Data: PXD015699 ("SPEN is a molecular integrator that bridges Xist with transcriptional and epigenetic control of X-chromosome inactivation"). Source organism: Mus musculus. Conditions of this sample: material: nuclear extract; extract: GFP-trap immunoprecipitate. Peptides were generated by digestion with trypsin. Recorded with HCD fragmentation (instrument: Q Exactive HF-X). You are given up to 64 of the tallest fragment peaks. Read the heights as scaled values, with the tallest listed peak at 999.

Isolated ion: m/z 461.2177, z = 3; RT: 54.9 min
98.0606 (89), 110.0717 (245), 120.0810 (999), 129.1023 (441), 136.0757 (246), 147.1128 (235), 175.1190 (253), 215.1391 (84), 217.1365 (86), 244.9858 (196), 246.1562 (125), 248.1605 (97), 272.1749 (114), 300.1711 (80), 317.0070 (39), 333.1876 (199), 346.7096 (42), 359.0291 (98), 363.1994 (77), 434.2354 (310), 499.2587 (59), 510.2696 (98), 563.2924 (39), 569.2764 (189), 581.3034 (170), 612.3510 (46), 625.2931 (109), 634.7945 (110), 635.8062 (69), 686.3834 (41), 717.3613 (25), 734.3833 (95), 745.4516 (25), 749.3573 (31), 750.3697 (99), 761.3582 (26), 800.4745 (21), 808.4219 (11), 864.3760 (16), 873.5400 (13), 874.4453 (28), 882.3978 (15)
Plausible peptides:
  LWAEDGEFTSAR, probability 0.99
Modified residues: none; Formula: C61H88N16O21; Calculated mass: 1380.6310 Da; From protein: PALM2-AKAP2 fusion protein (Pakap, O54931); Precursor neutral mass: 1380.631 Da; Residues the ladder does not order: L1-W2, A3-E4, D5-E7
Assigned peaks: 120.0810 = immonium F; 175.1190 = y1; 246.1562 = y2; 272.1749 = a2; 300.1711 = b2; 333.1876 = y3; 434.2354 = y4; 563.2924 = y5-18; 581.3034 = y5; 749.3573 = y7-18; 882.3978 = y8
Likely also present: INRDLFDFSTR (3+, m/z 461.91): 363.1994 = y3; 499.2587 = b4; 510.2696 = y4; 612.3510 = b5; 625.2931 = y5; 874.4453 = b7